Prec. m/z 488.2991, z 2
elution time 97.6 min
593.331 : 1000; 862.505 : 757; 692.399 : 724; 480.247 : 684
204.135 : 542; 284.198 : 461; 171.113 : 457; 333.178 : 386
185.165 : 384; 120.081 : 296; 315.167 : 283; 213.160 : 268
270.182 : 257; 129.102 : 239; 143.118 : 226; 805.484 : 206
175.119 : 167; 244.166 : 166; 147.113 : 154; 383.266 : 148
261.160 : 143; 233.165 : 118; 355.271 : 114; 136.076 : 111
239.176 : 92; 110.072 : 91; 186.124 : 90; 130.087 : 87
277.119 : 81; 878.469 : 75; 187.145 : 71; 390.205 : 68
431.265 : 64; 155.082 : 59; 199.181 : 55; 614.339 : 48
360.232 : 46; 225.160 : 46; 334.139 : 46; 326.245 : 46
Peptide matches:
- LGLVLFEGK (99%)
PTMs: none
Chemical formula: C47H78N10O12
Cleavages seen: 8 of 8
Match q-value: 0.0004
Neutral mass: 974.584 Da
Stretches of unproven order: none
Assignments:
- 120.081: F immonium
- 129.102: y1-H2O+
- 130.087: y1-NH3+
- 143.118: a2+
- 147.113: y1+
- 171.113: b2+
- 185.165: int LV-CO
- 186.124: y2-H2O+
- 204.135: y2+
- 213.160: int LV
- 233.165: int LF-CO
- 261.160: int LF
- 270.182: int GLV
- 277.119: int FE
- 284.198: b3+
- 315.167: y3-H2O+
- 326.245: int LVL
- 333.178: y3+
- 334.139: int FEG
- 355.271: a4+
- 383.266: b4+
- 390.205: int LFE
- 480.247: y4+
- 593.331: y5+
- 692.399: y6+
- 805.484: y7+
- 862.505: y8+

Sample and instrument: Taxon: Bombyx mori. Digestion was done with trypsin. Run on Orbitrap Exploris 480, fragmented with HCD.